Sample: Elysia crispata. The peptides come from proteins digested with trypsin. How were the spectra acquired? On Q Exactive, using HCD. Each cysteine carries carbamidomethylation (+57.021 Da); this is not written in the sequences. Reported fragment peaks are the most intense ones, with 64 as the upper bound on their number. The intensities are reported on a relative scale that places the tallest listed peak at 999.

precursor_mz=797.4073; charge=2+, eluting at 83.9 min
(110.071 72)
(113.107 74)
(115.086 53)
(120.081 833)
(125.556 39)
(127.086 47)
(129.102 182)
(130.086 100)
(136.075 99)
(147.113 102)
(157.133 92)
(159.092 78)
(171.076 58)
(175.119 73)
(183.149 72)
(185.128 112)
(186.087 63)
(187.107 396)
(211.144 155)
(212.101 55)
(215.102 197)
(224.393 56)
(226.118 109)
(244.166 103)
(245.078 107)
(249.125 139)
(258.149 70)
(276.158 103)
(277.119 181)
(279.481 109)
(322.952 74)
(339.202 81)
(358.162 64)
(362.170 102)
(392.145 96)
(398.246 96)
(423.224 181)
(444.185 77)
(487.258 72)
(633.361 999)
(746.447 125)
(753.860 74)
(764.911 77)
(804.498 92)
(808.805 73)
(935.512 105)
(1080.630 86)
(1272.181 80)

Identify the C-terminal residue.
Lysine, symbol K.

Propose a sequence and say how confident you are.
DVFEDELIPLFEK
Reliability: 0.99
Also possible: none in contention

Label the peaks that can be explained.
120.081: imm(F)
129.102: y1-H2O
130.086: y1-NH3
147.113: y1
183.149: int(IP-CO)
187.107: a2
211.144: int(IP)
215.102: b2
245.078: int(ED)
249.125: int(FE-CO)
258.149: y2-H2O
276.158: y2
277.119: int(FE)
358.162: int(DEL)
362.170: b3
392.145: int(FED)
423.224: y3
487.258: int(PLFE)
633.361: y5
746.447: y6

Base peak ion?
The peak at m/z 633.361 is y5: the last 5 residues (PLFEK), charge 1+.

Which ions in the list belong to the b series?
b2 and b3.

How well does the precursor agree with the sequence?
Expected m/z 797.4060; deviation +1.7 ppm.